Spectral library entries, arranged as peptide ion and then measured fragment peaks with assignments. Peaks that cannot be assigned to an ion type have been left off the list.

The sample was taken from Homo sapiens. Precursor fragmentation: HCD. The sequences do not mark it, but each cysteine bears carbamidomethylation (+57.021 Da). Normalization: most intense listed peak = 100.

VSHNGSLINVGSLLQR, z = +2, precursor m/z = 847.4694
x=110.07 y=49.4 "imm H"
x=175.12 y=26.6 "y1"
x=207.09 y=5.6 "internal SH-H2O"
x=225.10 y=17.9 "internal SH"
x=252.11 y=27.1 "internal HN"
x=303.18 y=11.8 "y2"
x=306.16 y=32.7 "b3-H2O"
x=324.17 y=46.9 "b3"
x=339.14 y=8.5 "internal SHN"
x=396.16 y=8.1 "internal SHNG"
x=410.21 y=7.8 "a4"
x=416.26 y=13.1 "y3"
x=438.21 y=27.0 "b4"
x=495.23 y=12.3 "b5"
x=529.35 y=8.8 "y4"
x=564.25 y=12.7 "b6-H2O"
x=565.24 y=7.1 "b6-NH3"
x=582.26 y=18.0 "b6"
x=616.38 y=12.0 "y5"
x=667.35 y=5.9 "a7"
x=673.40 y=72.1 "y6"
x=677.34 y=17.6 "b7-H2O"
x=695.35 y=24.6 "b7"
x=745.41 y=7.5 "y14-H2O²⁺"
x=745.91 y=24.4 "y14-NH3²⁺"
x=754.42 y=84.2 "y14²⁺"
x=772.47 y=24.0 "y7"
x=789.43 y=12.7 "y15-NH3²⁺"
x=791.41 y=6.0 "b8-NH3"
x=797.94 y=20.1 "y15²⁺"
x=798.44 y=24.6 "y15²⁺ isotope"
x=808.43 y=23.6 "b8"
x=838.47 y=23.2 "precursor-H2O²⁺"
x=838.96 y=44.0 "precursor-NH3²⁺"
x=886.51 y=100.0 "y8"
x=922.47 y=11.7 "b9"
x=999.60 y=68.7 "y9"
x=1021.54 y=13.1 "b10"
x=1112.68 y=39.8 "y10"
x=1199.72 y=27.3 "y11"
x=1256.73 y=87.6 "y12"
x=1353.75 y=14.2 "y13-NH3"
x=1370.78 y=86.8 "y13"
P(correct): 0.99

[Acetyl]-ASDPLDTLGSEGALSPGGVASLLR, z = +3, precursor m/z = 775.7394
x=114.06 y=31.4 "b1"
x=175.12 y=8.5 "y1"
x=183.08 y=7.7 "b2-H2O"
x=183.15 y=12.0 "internal PL-CO"
x=185.13 y=3.4 "internal AL"
x=187.14 y=3.0 "internal TL-CO"
x=197.13 y=7.2 "internal TL-H2O"
x=201.09 y=5.8 "b2"
x=201.12 y=7.6 "internal LS"
x=211.14 y=6.6 "internal PL"
x=215.14 y=3.6 "internal TL"
x=228.13 y=3.0 "internal GVA"
x=242.15 y=3.0 "internal GAL"
x=298.10 y=11.1 "b3-H2O"
x=316.11 y=6.2 "b3"
x=326.17 y=18.1 "internal DPL"
x=413.16 y=16.4 "b4"
x=435.26 y=32.1 "y9²⁺"
x=478.78 y=6.0 "y10²⁺"
x=526.25 y=3.2 "b5"
x=559.36 y=12.7 "y5"
x=715.45 y=7.9 "y7"
x=724.31 y=9.6 "b7-H2O"
x=742.31 y=9.7 "b7"
x=772.47 y=15.3 "y8"
x=837.41 y=8.3 "b8-H2O"
x=869.52 y=100.0 "y9"
x=894.43 y=3.2 "b9-H2O"
x=956.55 y=54.9 "y10"
x=1054.55 y=8.8 "y22-NH3²⁺"
x=1069.63 y=17.4 "y11"
x=1197.70 y=11.8 "y13"
x=1470.77 y=7.1 "y16"
P(correct): 0.99

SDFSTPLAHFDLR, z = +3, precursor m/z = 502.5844
x=110.07 y=6.6 "imm H"
x=120.08 y=100.0 "imm F"
x=161.09 y=7.8 "internal ST-CO"
x=175.07 y=29.7 "a2"
x=175.12 y=7.7 "y1"
x=183.15 y=18.7 "internal PL-CO"
x=189.09 y=7.0 "internal ST"
x=203.07 y=37.3 "b2"
x=207.11 y=7.2 "internal FS-CO"
x=211.14 y=8.2 "internal PL"
x=217.10 y=6.1 "internal FS-H2O"
x=235.11 y=24.5 "internal FS"
x=263.10 y=4.4 "internal DF"
x=286.14 y=5.2 "internal STP"
x=288.20 y=43.3 "y2"
x=332.13 y=3.3 "b3-H2O"
x=344.18 y=8.7 "y5²⁺"
x=350.14 y=4.6 "b3"
x=403.23 y=6.3 "y3"
x=436.25 y=3.4 "y7²⁺"
x=484.77 y=61.3 "y8²⁺"
x=526.29 y=4.0 "y9-H2O²⁺"
x=535.29 y=16.8 "y9²⁺"
x=550.29 y=13.0 "y4"
x=578.81 y=11.1 "y10²⁺"
x=687.36 y=19.4 "y5"
x=758.39 y=38.1 "y6"
x=871.49 y=13.8 "y7"
x=968.53 y=38.6 "y8"
P(correct): 0.99